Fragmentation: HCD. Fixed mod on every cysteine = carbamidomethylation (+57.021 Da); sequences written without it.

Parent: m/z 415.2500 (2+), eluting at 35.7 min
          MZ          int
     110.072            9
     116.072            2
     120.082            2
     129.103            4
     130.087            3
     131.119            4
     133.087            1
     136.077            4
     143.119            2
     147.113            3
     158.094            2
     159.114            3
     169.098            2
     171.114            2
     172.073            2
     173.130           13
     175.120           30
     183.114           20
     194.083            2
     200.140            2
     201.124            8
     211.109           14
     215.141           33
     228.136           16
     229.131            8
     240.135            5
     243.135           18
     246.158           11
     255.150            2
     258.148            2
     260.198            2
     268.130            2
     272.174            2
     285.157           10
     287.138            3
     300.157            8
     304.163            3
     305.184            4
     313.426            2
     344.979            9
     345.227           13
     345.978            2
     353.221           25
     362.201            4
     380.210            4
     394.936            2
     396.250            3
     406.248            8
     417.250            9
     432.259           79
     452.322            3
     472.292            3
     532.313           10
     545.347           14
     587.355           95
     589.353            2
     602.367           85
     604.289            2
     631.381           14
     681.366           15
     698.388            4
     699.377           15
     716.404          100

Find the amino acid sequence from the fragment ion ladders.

A precursor at m/z 415.2500 with charge 2+ means a neutral mass of 828.485 Da.

y ions, from the C-terminus, starting at water plus a proton (19.018):
y1 175.120: +156.102 = R
y2 246.158: +71.038 = A
y3 345.227: +99.069 = V
y4 432.259: +87.032 = S
y5 545.347: +113.088 = L/I
y6 602.367: +57.020 = G
y7 716.404: +114.037 = N
Subtracting the last y ion from MH+: 113.09 = L/I

b series, read from the N-terminus, starting from a proton (1.007):
b2 228.136: +227.129 = tentatively A + R, or L/I + N, or Q + V, order unknown
b3 285.157: +57.021 = G

With a calculated mass of 828.482 Da, LNGLSVAR is the matched peptide. The masses do not tell L from I, so that choice is not read from the ladders.

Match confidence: very high, 99%
Matched peaks: 175.120 -> y1, 246.158 -> y2, 345.227 -> y3, 432.259 -> y4, 545.347 -> y5, 602.367 -> y6, 716.404 -> y7, 228.136 -> b2, 285.157 -> b3, 158.094 -> y1-NH3, 229.131 -> y2-NH3, 699.377 -> y7-NH3, 211.109 -> b2-NH3, 268.130 -> b3-NH3, 200.140 -> a2, 406.248 -> parent-H2O++, 143.119 -> internal GL-CO, 171.114 -> internal GL, 172.073 -> internal NG, 173.130 -> internal LS-CO, 183.114 -> internal LS-H2O, 201.124 -> internal LS, 240.135 -> internal GLS-H2O, 258.148 -> internal GLS